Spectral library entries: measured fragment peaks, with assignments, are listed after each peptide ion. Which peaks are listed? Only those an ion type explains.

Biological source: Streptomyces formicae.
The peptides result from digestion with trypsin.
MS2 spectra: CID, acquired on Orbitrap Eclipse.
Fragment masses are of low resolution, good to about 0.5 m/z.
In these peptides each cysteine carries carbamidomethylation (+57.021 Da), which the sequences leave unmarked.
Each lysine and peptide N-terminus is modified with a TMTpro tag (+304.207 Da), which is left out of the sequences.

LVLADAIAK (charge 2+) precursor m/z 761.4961
1. 390.2 = 15 a1
2. 418.3 = 60 b1
3. 451.3 = 44 y1
4. 517.4 = 61 b2
5. 522.4 = 75 y2
6. 612.3 = 14 b3-H2O
7. 630.5 = 52 b3
8. 631.5 = 5 b3 iso1
9. 635.4 = 30 y3
10. 688.5 = 7 y4-H2O
11. 701.5 = 44 b4
12. 706.4 = 100 y4
13. 707.3 = 7 y4 iso1
14. 752.5 = 21 precursor-H2O++
15. 816.5 = 91 b5
16. 817.5 = 13 b5 iso1
17. 821.5 = 47 y5
18. 887.5 = 35 b6
19. 888.4 = 6 b6 iso1
20. 892.5 = 62 y6
21. 893.5 = 6 y6 iso1
22. 1000.6 = 73 b7
23. 1001.5 = 7 b7 iso1
24. 1005.6 = 70 y7
25. 1006.6 = 5 y7 iso1
26. 1071.6 = 44 b8
27. 1072.5 = 8 b8 iso1
28. 1104.7 = 73 y8
29. 1105.6 = 5 y8 iso1
Match confidence: 99%

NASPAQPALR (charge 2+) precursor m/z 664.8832
1. 419.3 = 34 b1
2. 439.3 = 29 y4-NH3
3. 456.3 = 46 y4
4. 462.3 = 10 a2
5. 490.4 = 33 b2
6. 549.4 = 9 a3
7. 577.3 = 74 b3
8. 638.3 = 27 y6-NH3
9. 655.8 = 100 precursor-H2O++
10. 745.4 = 11 b5
11. 752.5 = 59 y7
12. 839.5 = 50 y8
13. 845.5 = 7 a6
14. 873.5 = 96 b6
15. 874.5 = 12 b6 iso1
16. 910.5 = 46 y9
17. 1024.5 = 16 b8-NH3
18. 1041.6 = 11 b8
19. 1154.7 = 44 b9
20. 1155.7 = 12 b9 iso1
Match confidence: 99%